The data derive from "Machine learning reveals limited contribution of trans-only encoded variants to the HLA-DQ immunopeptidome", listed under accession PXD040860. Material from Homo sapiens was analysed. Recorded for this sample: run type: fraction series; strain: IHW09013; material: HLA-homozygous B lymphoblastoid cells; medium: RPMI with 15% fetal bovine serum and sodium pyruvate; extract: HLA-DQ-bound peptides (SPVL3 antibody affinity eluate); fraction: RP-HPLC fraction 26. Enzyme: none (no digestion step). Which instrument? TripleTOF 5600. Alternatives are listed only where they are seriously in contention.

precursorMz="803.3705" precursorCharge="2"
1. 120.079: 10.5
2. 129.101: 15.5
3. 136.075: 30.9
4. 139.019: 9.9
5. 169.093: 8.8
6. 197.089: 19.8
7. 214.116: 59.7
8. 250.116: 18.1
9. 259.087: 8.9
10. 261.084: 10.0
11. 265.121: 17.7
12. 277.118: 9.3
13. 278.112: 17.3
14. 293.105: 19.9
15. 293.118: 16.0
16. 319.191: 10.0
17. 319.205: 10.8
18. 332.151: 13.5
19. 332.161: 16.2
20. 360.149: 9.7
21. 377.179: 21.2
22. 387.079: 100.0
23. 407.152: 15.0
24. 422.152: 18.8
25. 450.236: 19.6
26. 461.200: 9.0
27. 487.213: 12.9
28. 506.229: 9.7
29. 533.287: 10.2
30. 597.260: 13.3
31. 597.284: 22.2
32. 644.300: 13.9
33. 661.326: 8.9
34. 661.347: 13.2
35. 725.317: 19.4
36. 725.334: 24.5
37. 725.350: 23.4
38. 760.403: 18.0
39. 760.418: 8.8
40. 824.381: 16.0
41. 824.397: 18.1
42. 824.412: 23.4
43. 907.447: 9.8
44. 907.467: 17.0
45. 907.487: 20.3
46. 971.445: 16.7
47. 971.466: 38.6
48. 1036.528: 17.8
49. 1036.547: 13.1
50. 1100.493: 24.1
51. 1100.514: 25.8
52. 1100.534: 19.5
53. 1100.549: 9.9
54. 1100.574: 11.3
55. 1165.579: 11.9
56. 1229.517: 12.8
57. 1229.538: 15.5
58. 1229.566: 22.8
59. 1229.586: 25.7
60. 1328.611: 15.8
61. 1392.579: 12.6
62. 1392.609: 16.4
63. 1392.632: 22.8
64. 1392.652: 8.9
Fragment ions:
  120.079 immonium F
  129.101 y1-H2O
  136.075 immonium Y
  197.089 b2-NH3
  214.116 b2
  319.191 y3
  360.149 b3-NH3
  377.179 b3
  407.152 internal NYE
  422.152 internal YEE
  450.236 y4
  506.229 b4
  597.284 y5
  661.326 y6-CH4SO
  725.334 y6
  760.403 y7-CH4SO
  824.397 y7
  907.467 y8-CH4SO
  971.466 y8
  1100.514 y9
  1229.566 y10
  1328.611 y11-CH4SO
  1392.609 y11
Rank 1: VNYEEFVQM[+15.9949]MTAK (prob. 85%) or VNYEEFVQMM[+15.9949]TAK (prob. 10%)
Matched intensity: 40%; From protein: Calmodulin-1 (CALM1, P0DP23); Protein positions: 137-149; Observed mass: 1604.726 Da; Order not shown by the fragments: V1-N2, T11-K13